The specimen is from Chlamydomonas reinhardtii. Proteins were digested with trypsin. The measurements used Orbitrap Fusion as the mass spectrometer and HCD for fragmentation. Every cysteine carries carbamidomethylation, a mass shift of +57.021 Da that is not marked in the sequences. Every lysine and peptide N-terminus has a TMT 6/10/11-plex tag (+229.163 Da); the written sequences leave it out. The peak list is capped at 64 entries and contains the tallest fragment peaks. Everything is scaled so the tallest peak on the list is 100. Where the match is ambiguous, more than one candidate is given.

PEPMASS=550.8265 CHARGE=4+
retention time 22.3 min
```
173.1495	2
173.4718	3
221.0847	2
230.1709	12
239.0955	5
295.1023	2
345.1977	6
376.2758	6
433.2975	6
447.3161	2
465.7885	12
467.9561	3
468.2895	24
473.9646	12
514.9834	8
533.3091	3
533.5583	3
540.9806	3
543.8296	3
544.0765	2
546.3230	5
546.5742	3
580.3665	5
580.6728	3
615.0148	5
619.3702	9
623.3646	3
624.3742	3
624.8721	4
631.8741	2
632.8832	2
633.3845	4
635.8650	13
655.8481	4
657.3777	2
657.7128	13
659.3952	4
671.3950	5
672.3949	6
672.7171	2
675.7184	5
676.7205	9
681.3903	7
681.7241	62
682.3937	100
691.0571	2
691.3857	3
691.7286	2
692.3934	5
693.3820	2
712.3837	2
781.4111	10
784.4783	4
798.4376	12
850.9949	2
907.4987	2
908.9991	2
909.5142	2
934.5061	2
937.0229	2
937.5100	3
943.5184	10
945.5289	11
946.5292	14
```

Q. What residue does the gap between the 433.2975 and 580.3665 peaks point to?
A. Gap 147.0690: phenylalanine (F), residue mass 147.0684.

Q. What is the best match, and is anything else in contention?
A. DLKDKDW[+31.9898]FGK, very likely, 90%

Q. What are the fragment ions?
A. 376.2758 is y1 +K; 433.2975 is y2 +G; 580.3665 is y3 +F; 798.4376 is y4 +W[+31.9898]; 635.8650 is y6^2+ +KD; 693.3820 is y7^2+ +D; 619.3702 is y9^3+ +LK; 345.1977 is b1 +D; 465.7885 is b4^2+ +LKD; 468.2895 is b6^3+ +KD; 540.9806 is b7^3+ +W[+31.9898]; 781.4111 is y4-NH3; 546.3230 is parent-H2O^4+; 546.5742 is parent-NH3^4+; 230.1709 is intact tag

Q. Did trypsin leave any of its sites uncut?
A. Cleavage did not occur after K3 and K5; the total is 2.

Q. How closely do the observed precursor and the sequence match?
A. Calc. m/z 550.8251, error +2.6 ppm.

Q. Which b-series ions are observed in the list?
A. b1, b4, b6 and b7.